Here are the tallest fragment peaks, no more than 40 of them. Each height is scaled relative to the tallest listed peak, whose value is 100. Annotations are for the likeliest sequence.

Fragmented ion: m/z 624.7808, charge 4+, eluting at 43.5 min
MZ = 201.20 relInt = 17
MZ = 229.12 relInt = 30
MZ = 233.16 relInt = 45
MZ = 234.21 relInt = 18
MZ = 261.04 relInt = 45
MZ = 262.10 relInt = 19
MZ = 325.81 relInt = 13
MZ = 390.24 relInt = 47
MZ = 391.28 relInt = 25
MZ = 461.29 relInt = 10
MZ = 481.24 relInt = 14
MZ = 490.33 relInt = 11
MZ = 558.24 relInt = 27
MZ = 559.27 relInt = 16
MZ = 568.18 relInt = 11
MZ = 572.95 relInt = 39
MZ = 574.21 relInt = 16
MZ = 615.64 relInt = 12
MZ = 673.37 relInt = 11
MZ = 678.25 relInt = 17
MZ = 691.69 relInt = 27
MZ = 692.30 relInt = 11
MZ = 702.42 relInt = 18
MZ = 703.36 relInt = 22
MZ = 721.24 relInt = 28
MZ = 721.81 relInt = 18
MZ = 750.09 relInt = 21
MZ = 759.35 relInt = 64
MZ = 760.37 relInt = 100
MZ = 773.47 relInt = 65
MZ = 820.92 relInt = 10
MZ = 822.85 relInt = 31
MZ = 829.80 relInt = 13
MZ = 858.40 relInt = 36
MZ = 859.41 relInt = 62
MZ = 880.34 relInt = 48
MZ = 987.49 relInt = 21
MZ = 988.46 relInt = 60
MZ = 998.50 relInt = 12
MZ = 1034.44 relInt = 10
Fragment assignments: 572.95 [y10^2], 721.24 [y13^2 +PTV], 481.24 [y13^3], 750.09 [y14^2 +G], 829.80 [y15^2 +C[+57.0215]], 678.25 [b5], 998.50 [b7 +C[+57.0215]C[+57.0215]], 229.12 [y2-NH3], 820.92 [y15-H2O^2]
Match: KVTWYC[+57.0215]C[+57.0215]GPTVYDASHMGHAR
Reliability: fairly confident, 90%
Elemental formula: C108H158N32O31S3
Theoretical neutral mass: 2495.0933 Da
Mass error: +0.3 ppm
Backbone bonds with an ion: 5 of 20
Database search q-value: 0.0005
Protein's organism: Mus musculus
Precursor neutral mass: 2495.094 Da

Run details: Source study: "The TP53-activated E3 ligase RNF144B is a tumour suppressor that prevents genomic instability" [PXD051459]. Organism of origin: Mus musculus. Experimental condition: material: oncogene-expressing (E1A, HRas G12V) mouse embryonic fibroblasts; genotype: Rnf144b knockdown (shRNA); medium: DMEM with 10% FBS. The protease here was trypsin. These are HCD spectra acquired on Orbitrap Eclipse. Fragment masses are of low resolution, good to about 0.5 m/z.